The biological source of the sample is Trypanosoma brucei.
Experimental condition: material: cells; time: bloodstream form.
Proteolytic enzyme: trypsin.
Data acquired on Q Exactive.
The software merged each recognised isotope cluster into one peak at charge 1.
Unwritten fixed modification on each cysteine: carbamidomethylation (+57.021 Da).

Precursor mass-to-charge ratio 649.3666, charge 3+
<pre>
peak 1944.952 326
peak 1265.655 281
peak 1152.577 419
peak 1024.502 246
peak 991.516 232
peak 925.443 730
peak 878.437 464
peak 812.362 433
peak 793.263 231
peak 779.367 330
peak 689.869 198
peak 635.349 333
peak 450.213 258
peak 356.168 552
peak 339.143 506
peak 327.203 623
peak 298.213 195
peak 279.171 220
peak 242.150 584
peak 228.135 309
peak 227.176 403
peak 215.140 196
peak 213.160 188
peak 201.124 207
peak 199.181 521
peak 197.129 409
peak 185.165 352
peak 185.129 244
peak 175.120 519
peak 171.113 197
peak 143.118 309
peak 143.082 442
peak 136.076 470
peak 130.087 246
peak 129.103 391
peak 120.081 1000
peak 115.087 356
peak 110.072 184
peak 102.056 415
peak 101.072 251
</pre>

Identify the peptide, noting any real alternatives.
AAVLNVLLQVLNEEHQR, probability 0.99

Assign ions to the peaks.
175.120: y1+, 812.362: y6+, 925.443: y7+, 1024.502: y8+, 1152.577: y9+, 1265.655: y10+, 689.869: y11++, 143.082: b2+, 242.150: b3+, 115.087: a2+, 327.203: internal VLN, 101.072: immonium Q, 102.056: immonium E, 110.072: immonium H

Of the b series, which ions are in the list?
b2 and b3.

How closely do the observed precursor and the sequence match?
The mass error is +1.8 ppm, as the calculated m/z is 649.3654.

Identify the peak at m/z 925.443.
m/z 925.443, ion y7+, the last 7 residues (LNEEHQR), charge 1+.

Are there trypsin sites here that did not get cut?
No missed cleavages.